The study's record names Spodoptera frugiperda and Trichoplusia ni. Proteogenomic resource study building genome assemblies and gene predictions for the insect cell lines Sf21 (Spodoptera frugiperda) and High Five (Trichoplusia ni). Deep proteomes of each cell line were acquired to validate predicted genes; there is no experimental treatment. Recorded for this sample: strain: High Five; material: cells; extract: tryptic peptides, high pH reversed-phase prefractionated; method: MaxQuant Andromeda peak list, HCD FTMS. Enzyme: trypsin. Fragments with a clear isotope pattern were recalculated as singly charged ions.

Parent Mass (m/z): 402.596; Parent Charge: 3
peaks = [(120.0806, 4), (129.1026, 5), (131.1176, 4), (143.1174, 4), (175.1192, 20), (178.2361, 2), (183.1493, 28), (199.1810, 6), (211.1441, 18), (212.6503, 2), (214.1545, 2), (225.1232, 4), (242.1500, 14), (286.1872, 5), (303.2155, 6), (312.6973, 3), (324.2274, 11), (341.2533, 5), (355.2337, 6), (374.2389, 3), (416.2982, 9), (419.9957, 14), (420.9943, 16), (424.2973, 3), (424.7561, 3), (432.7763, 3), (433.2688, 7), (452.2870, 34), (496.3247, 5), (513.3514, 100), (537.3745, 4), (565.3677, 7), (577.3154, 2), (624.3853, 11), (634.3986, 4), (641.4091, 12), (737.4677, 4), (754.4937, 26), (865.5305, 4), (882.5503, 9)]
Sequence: PLLQLQPIKR
ID confidence: almost certain
Modified residues: none
Chemical formula: C56H100N16O13
Calculated mass: 1204.7656 Da
Cleavages seen: 8 of 9
Peak labels: 175.1192 -> y1, 183.1493 -> a2, 211.1441 -> b2, 214.1545 -> int. LQ-CO, 242.1500 -> int. LQ, 286.1872 -> y2-NH3, 303.2155 -> y2, 312.6973 -> y5-NH3 2+, 324.2274 -> b3, 355.2337 -> int. LLQ, 416.2982 -> y3, 433.2688 -> y7-NH3 2+, 452.2870 -> b4, 496.3247 -> y4-NH3, 513.3514 -> y4, 537.3745 -> a5, 565.3677 -> b5, 624.3853 -> y5-NH3, 641.4091 -> y5, 737.4677 -> y6-NH3, 754.4937 -> y6, 865.5305 -> y7-NH3, 882.5503 -> y7